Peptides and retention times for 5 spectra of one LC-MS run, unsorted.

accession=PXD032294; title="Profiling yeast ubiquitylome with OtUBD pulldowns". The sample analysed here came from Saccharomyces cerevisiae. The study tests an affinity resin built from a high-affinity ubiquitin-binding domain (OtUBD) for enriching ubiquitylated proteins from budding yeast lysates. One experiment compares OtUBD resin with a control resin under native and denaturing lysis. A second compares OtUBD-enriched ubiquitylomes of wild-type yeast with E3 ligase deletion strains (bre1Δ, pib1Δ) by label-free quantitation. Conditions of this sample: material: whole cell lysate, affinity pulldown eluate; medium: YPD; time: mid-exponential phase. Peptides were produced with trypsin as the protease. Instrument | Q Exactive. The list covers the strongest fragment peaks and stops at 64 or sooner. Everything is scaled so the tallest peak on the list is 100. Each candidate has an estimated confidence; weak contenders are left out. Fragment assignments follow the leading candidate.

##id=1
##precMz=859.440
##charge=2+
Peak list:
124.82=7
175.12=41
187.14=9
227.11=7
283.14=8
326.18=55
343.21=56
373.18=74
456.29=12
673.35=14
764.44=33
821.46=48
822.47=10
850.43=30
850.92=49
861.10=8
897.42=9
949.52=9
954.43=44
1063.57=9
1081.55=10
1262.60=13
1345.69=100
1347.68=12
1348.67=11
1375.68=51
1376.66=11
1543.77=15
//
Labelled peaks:
175.12: y1
343.21: y3
456.29: y4
764.44: y7
821.46: y8
949.52: y9
1063.57: y10
1345.69: y13
673.35: y13++
373.18: b3
897.42: b8
954.43: b9
1262.60: b12
1375.68: b13
1543.77: b15
326.18: y3-NH3
850.43: precursor-H2O++
850.92: precursor-NH3++
283.14: int. PAN
Candidate: (+42.01)-SSRPANNQGPPNLPAR, secure, 99%
RT: 55.6 min

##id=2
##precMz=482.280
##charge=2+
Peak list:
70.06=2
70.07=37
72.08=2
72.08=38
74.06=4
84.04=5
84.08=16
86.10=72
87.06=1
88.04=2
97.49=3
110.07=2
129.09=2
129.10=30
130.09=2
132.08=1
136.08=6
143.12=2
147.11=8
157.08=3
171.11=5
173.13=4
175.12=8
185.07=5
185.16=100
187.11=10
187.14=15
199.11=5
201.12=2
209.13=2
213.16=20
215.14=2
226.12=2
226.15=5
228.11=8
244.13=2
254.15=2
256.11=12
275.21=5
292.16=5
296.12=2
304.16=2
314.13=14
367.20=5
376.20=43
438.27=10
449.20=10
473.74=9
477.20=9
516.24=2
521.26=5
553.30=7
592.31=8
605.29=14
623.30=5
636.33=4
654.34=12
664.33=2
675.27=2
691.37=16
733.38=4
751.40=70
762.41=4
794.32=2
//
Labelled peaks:
147.11: y1
275.21: y2
438.27: y3
553.30: y4
654.34: y5
751.40: y6
376.20: y6++
213.16: b2
129.10: y1-H2O
130.09: y1-NH3
733.38: y6-H2O
367.20: y6-H2O++
185.16: a2
171.11: int. PT-CO
199.11: int. PT
292.16: int. YK
296.12: int. PTD-H2O
314.13: int. PTD
477.20: int. PTDY
605.29: int. PTDYK
70.07: Imm-P
72.08: Imm-V
74.06: Imm-T
84.08: Imm-K-NH3
86.10: Imm-L/I
88.04: Imm-D
136.08: Imm-Y
Candidate: VIPTDYKK, secure, 99%
RT: 35.5 min

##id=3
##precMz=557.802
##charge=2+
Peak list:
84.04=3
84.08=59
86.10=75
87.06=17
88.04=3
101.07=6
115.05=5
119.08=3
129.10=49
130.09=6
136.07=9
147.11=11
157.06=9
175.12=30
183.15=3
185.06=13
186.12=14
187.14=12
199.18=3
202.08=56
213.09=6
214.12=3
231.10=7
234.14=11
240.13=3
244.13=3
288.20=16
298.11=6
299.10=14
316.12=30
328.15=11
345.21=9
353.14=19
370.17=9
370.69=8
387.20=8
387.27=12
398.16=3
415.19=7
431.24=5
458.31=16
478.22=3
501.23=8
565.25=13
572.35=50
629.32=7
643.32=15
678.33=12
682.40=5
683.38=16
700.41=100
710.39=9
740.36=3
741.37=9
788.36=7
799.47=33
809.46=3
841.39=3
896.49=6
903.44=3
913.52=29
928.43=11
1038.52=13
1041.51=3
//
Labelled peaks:
175.12: y1
288.20: y2
387.27: y3
458.31: y4
572.35: y5
700.41: y6
799.47: y7
913.52: y8
202.08: b2
316.12: b3
415.19: b4
683.38: y6-NH3
896.49: y8-NH3
185.06: b2-NH3
298.11: b3-H2O
299.10: b3-NH3
398.16: b4-NH3
387.20: a4
186.12: int. NV-CO
214.12: int. NV
84.04: Imm-Q-NH3
86.10: Imm-L/I
87.06: Imm-N
101.07: Imm-Q
Candidate: SNNVQNAVIR, secure, 99%
RT: 46.8 min

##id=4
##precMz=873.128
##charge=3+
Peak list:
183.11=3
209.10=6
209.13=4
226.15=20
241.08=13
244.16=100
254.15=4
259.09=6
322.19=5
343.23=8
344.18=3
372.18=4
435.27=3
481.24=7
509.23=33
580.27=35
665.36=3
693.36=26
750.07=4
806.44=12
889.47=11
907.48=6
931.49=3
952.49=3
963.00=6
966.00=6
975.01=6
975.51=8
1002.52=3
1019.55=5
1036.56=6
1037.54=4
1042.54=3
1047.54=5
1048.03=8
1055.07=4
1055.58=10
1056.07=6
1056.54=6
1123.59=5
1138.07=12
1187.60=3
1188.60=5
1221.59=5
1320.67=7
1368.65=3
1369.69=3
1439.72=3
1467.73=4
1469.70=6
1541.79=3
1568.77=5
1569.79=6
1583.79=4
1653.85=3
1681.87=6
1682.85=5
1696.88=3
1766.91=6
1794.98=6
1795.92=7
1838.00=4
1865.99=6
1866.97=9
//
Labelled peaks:
244.16: y2
343.23: y3
963.00: y16++
1019.55: y17++
1055.07: y18++
1123.59: y19++
259.09: b2
372.18: b3
509.23: b4
580.27: b5
693.36: b6
806.44: b7
907.48: b8
931.49: b16++
975.01: b17++
1056.54: b18++
1138.07: b19++
1187.60: b20++
226.15: y2-H2O
241.08: b2-H2O
889.47: b8-H2O
1036.56: b9-H2O
966.00: b17-H2O++
1047.54: b18-H2O++
1048.03: b18-NH3++
344.18: a3
481.24: a4
665.36: a6
209.10: int. HA
322.19: int. LHA
435.27: int. LHAL
975.51: b17++ 13C
Candidate: (+42.01)-SELHALLTFPERPISQSYYVPK, secure, 99%
RT: 154.9 min

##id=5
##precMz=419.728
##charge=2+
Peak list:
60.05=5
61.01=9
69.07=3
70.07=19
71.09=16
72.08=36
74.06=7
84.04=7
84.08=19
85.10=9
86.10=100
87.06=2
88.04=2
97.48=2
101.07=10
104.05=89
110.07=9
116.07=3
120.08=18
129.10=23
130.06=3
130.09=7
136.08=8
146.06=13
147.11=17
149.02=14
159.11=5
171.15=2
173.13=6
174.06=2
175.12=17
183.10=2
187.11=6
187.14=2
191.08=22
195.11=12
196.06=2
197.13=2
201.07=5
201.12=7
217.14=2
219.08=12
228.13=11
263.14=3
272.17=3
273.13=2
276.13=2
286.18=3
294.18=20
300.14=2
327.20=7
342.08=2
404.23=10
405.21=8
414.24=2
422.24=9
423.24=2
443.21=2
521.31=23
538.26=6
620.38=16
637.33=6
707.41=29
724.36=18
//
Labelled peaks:
147.11: y1
294.18: y2
422.24: y3
521.31: y4
620.38: y5
707.41: y6
219.08: b2
129.10: y1-H2O
130.09: y1-NH3
404.23: y3-H2O
405.21: y3-NH3
201.07: b2-H2O
300.14: b3-H2O
191.08: a2
159.11: int. SV-CO
187.11: int. SV
228.13: int. VQ
286.18: int. SVV
327.20: int. VVQ
414.24: int. SVVQ
60.05: Imm-S
72.08: Imm-V
84.04: Imm-Q-NH3
84.08: Imm-K-NH3
101.07: Imm-Q
104.05: Imm-M
120.08: Imm-F
Candidate: MSVVQFK, secure, 99%
RT: 74.3 min